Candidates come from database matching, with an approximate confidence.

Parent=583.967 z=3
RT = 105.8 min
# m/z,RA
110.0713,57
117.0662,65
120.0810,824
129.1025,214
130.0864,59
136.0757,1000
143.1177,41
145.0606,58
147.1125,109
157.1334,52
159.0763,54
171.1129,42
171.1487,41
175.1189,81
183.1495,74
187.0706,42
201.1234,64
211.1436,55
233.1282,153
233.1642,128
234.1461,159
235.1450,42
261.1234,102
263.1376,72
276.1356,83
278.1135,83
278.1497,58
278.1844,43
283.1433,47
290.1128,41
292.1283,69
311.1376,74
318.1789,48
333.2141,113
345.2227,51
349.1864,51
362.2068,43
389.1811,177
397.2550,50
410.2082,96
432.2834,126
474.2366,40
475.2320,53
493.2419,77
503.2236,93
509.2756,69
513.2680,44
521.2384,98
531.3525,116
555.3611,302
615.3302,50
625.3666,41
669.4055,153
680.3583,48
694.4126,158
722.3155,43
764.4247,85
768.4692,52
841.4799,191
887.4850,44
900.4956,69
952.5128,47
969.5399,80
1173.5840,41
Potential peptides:
  GSYGGVPYQFYVVVSK	99%
Molecular formula: C84H120N18O23
Calculated mass: 1748.8774 Da
Matched intensity: 70%
Backbone bonds with an ion: 10 of 15
Observed mass: 1748.879 Da
Order taken from the database: G1-S2, Y3-V6, P7-Y8
Peak annotations:
- a2, 117.0662
- F immonium, 120.0810
- y1-H2O, 129.1025
- y1-NH3, 130.0864
- Y immonium, 136.0757
- b2, 145.0606
- y1, 147.1125
- internal PY-CO, 233.1282
- y2, 234.1461
- internal YV-CO, 235.1450
- internal PY, 261.1234
- internal YV, 263.1376
- internal QF, 276.1356
- internal YGG, 278.1135
- internal FY-CO, 283.1433
- b3-H2O, 290.1128
- internal YQ, 292.1283
- internal FY, 311.1376
- y3, 333.2141
- internal YVV, 362.2068
- internal PYQ, 389.1811
- internal FYV, 410.2082
- y4, 432.2834
- a6, 493.2419
- b6-H2O, 503.2236
- internal FYVV, 509.2756
- b6, 521.2384
- y5, 531.3525
- y10²⁺, 615.3302
- y6, 694.4126
- y7, 841.4799
- y8-NH3, 952.5128
- y8, 969.5399

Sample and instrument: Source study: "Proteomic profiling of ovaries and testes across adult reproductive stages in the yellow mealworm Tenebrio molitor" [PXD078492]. organism=Tenebrio molitor. The sample: material: ovary; time: 1 days post-eclosion. Digest: trypsin. Spectra were recorded on Q Exactive HF using HCD fragmentation.